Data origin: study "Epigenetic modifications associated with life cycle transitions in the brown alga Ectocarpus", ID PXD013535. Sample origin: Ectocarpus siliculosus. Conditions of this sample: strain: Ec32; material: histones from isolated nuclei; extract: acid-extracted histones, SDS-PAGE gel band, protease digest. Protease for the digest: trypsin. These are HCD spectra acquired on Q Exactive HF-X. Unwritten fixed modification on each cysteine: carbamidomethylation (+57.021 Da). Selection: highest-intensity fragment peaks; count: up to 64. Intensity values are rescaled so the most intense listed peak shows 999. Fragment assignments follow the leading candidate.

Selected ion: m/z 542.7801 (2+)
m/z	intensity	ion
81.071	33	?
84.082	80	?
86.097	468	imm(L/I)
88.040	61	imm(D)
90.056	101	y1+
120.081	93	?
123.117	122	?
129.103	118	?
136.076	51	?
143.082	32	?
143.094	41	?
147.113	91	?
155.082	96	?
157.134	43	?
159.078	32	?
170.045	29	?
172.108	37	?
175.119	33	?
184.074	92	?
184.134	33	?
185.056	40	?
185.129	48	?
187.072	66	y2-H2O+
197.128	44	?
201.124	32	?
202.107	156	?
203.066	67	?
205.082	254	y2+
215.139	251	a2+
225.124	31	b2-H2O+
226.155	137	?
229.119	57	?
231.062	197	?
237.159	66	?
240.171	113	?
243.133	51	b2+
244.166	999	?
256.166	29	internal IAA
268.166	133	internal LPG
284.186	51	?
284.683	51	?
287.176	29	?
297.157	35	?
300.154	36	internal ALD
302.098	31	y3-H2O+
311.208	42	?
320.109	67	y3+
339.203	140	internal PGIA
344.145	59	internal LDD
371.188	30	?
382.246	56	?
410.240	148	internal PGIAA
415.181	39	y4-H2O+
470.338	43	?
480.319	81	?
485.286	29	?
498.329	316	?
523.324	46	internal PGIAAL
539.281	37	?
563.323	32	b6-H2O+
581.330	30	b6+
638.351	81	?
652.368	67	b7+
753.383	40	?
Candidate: ELPGIAALDDA
Chance of being right: 99%
Chemical formula: C47H77N11O18
Calculated monoisotopic mass: 1083.5448 Da
Mass error: +0.8 ppm
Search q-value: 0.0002
Source protein: Phosphoglycerate kinase (Esi_0007_0171, D8LRT8)
Location: 417-427
Organism: Ectocarpus siliculosus